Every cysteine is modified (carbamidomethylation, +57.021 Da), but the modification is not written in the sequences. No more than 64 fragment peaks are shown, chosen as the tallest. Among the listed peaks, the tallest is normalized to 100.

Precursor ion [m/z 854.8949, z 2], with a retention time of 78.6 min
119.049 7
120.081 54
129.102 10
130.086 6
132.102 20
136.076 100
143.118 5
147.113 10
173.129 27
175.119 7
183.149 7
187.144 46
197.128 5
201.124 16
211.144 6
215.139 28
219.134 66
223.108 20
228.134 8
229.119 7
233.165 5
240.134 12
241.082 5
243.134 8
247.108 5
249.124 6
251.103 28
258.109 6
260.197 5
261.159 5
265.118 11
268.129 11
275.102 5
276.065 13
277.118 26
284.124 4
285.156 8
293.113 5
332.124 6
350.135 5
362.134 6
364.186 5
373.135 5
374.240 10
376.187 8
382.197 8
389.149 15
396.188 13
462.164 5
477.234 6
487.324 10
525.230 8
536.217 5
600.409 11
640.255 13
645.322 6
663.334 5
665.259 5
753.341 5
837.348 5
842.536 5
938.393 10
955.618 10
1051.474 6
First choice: TLFDSVCDLFEYSI - secure
PTMs: only the fixed ones; Formula: C78H113N15O26S; Theoretical neutral mass: 1707.7702 Da; Share of listed intensity explained: 68%; Bonds covered: 8 of 13; Protein match: Arginine repressor (argR, B6EL38); Location: 143-156; Organism: Aliivibrio salmonicida; Measured neutral mass: 1707.775 Da; Residues the ladder does not order: T1-L2, F3-D4, S5-V6, C7-D8, F10-E11
Fragment matches: 120.081 -> imm. F | 132.102 -> y1 | 136.076 -> imm. Y | 187.144 -> a2 | 197.128 -> b2-H2O | 201.124 -> y2-H2O | 215.139 -> b2 | 219.134 -> y2 | 223.108 -> YS-CO internal | 229.119 -> DL internal | 233.165 -> LF-CO internal | 249.124 -> FE-CO internal | 251.103 -> YS internal | 261.159 -> LF internal | 265.118 -> EY-CO internal | 275.102 -> EY-H2O internal | 276.065 -> CD internal | 277.118 -> FE internal | 293.113 -> EY internal | 332.124 -> FDS-H2O internal | 350.135 -> FDS internal | 364.186 -> y3-H2O | 376.187 -> LFD internal | 382.197 -> y3 | 389.149 -> CDL internal | 462.164 -> DSVC internal | 477.234 -> b4 | 536.217 -> CDLF internal | 645.322 -> b6-H2O | 663.334 -> b6 | 938.393 -> b8 | 1051.474 -> b9

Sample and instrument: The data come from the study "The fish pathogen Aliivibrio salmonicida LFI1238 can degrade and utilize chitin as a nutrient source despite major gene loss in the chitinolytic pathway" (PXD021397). The analysed material came from Aliivibrio salmonicida LFI1238. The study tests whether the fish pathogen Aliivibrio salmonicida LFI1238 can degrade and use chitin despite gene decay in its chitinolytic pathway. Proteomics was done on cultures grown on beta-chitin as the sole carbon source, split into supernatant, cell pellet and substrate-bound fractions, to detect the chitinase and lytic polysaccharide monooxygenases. Recorded for this sample: strain: LFI1238; medium: minimal medium with 1% beta-chitin as sole carbon source; time: mid-exponential phase. The digesting enzyme was trypsin. Note that the data were acquired on Q Exactive with HCD fragmentation.